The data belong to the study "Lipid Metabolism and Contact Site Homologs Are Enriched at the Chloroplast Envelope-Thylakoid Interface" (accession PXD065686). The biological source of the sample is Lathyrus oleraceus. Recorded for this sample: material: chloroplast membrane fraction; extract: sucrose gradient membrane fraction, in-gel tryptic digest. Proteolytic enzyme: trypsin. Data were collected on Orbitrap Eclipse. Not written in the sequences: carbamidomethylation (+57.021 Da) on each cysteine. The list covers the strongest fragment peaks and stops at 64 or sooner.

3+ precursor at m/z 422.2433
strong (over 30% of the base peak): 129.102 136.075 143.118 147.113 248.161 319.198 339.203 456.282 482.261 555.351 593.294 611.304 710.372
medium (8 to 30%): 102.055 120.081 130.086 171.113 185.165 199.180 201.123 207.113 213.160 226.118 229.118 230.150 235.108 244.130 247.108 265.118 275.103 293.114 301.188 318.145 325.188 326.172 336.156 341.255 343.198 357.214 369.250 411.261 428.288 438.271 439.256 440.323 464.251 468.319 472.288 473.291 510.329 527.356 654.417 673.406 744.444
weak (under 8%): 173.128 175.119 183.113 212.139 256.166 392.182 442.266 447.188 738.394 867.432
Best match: DKLVVVEYATK (99%)
Mods: none
Mass error: +0.5 ppm
Share of listed intensity explained: 77%
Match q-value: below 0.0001
Protein's organism: Pisum sativum
Neutral mass: 1263.708 Da
Fragment ions: 456.282 b4, 611.304 y5, 555.351 b5, 248.161 y2, 482.261 y4, 319.198 y3, 129.102 y1-H2O, 136.075 Imm-Y, 147.113 y1, 710.372 y6, 593.294 y5-H2O, 339.203 b3-H2O, 357.214 b3, 527.356 a5, 130.086 y1-NH3, 230.150 y2-H2O, 428.288 a4, 265.118 internal EY-CO, 244.130 b2, 201.123 internal VE-CO, 229.118 internal VE, 102.055 Imm-E, 207.113 internal YA-CO, 226.118 b2-H2O, 341.255 internal KLV, 439.256 b4-NH3, 440.323 internal KLVV, 235.108 internal YA, 438.271 b4-H2O, 293.114 internal EY, 654.417 b6, 336.156 internal YAT, 213.160 internal LV, 185.165 internal LV-CO, 301.188 y3-H2O, 318.145 internal YAT-H2O, 464.251 y4-H2O, 275.103 internal EY-H2O, 392.182 internal VEY